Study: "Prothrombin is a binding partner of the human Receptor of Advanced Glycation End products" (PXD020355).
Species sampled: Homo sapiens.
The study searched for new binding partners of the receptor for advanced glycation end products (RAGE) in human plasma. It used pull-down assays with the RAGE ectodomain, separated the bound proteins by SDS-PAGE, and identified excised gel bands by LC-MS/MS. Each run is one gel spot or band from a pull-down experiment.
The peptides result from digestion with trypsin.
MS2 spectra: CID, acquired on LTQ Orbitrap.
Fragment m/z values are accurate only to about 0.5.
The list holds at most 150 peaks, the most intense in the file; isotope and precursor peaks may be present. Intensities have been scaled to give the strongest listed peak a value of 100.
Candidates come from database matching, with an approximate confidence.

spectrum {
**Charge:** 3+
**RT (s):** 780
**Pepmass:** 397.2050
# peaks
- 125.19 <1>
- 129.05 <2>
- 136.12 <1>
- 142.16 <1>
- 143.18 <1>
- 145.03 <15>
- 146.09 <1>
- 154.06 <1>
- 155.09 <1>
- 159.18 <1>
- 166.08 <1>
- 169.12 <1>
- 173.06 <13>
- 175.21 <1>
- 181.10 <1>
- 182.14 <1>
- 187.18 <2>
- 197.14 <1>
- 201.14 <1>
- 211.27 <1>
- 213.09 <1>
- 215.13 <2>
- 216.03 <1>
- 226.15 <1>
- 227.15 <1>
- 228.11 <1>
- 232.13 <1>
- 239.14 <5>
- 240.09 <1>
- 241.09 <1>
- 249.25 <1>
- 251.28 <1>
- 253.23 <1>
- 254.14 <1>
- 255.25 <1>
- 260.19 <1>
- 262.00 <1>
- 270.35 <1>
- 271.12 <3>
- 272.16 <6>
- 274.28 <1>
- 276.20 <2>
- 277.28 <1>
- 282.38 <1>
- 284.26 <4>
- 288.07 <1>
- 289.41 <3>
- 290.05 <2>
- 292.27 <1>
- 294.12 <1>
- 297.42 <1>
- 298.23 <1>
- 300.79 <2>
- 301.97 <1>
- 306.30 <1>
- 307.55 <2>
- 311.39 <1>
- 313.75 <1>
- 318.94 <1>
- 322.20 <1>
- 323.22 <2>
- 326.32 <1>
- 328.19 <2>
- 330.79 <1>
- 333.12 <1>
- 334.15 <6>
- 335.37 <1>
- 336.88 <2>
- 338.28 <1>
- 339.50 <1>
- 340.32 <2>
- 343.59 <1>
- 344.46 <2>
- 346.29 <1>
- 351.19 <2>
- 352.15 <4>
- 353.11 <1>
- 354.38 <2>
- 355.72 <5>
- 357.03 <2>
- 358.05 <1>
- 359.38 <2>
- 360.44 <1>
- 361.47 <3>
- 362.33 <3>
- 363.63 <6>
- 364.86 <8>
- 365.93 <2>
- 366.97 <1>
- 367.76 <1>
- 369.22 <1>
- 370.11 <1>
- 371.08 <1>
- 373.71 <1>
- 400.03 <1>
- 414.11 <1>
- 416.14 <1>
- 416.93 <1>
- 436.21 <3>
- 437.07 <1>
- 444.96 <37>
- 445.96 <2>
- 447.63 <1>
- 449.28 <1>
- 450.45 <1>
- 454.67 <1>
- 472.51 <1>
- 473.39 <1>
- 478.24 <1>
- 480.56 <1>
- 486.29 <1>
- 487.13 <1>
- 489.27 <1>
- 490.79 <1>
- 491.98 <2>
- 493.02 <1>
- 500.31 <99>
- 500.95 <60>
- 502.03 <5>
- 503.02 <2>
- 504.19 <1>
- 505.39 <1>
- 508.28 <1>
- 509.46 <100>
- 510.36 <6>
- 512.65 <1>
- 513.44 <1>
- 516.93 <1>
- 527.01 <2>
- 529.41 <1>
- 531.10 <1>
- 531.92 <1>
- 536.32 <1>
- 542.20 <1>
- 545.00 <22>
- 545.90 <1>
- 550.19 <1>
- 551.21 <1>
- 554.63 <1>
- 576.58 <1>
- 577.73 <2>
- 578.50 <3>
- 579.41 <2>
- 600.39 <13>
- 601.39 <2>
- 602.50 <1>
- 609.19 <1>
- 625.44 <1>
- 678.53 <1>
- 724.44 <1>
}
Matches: {"TAEC[+57.0215]KPQVTR": 0.99}
Elemental formula: C48H84N16O17S; Calculated monoisotopic mass: 1188.5921 Da; Mass error: +0.9 ppm; From protein: Vitronectin (VTN, P04004); Position in protein: 55-64; Taxon: Homo sapiens; Cleavage: one end was not made by the enzyme; Residues whose order the peaks leave open: P6-R10
Identified fragments:
* 145.03 = a(2)+
* 173.06 = b(2)+
* 364.86 = y(6)++
* 444.96 = y(7)++
* 509.46 = y(8)++
* 545.00 = y(9)++
* 600.39 = y(5)+
* 601.39 = y(5)+ 13C